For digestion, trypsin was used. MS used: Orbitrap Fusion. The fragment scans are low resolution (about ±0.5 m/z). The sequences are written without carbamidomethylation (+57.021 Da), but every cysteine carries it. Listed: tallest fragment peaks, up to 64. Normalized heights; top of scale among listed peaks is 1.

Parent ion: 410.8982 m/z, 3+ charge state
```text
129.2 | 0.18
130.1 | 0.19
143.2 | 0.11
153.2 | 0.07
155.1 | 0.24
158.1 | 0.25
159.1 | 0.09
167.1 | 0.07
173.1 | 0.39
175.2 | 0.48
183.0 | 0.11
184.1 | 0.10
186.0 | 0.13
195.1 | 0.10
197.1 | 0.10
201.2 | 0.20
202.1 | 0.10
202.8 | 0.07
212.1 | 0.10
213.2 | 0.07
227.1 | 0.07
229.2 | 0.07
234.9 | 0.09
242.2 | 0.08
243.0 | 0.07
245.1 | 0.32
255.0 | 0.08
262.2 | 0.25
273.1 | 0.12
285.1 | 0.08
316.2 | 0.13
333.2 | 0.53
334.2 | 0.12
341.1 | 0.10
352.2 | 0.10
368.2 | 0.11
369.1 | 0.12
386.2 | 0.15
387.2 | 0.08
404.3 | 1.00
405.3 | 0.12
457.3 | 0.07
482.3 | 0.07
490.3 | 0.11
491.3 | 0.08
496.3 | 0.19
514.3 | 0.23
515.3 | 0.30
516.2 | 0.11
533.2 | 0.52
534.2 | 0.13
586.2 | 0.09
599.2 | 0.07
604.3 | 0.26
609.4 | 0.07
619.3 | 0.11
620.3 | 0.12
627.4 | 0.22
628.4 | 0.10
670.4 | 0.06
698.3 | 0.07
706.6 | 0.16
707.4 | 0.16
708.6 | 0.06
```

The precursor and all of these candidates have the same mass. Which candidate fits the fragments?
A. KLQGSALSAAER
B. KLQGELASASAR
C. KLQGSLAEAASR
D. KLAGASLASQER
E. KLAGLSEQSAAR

Answer: C
Number of matched b and y ions: 6 for A, 8 for B, 13 for C, 4 for D and 7 for E.

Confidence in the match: 0.99
Peak identities: 404.3 -> y4, 333.2 -> y3, 533.2 -> y5, 175.2 -> y1, 245.1 -> y2-NH3, 515.3 -> y5-H2O, 604.3 -> y6, 158.1 -> y1-NH3, 262.2 -> y2, 514.3 -> b5, 627.4 -> b6, 496.3 -> b5-H2O, 386.2 -> y4-H2O, 316.2 -> y3-NH3, 534.2 -> y5 iso1, 405.3 -> y4 iso1, 516.2 -> y5-H2O iso1, 628.4 -> b6 iso1, 242.2 -> b2, 609.4 -> b6-H2O, 202.8 -> y4++, 698.3 -> b7, 167.1 -> y3++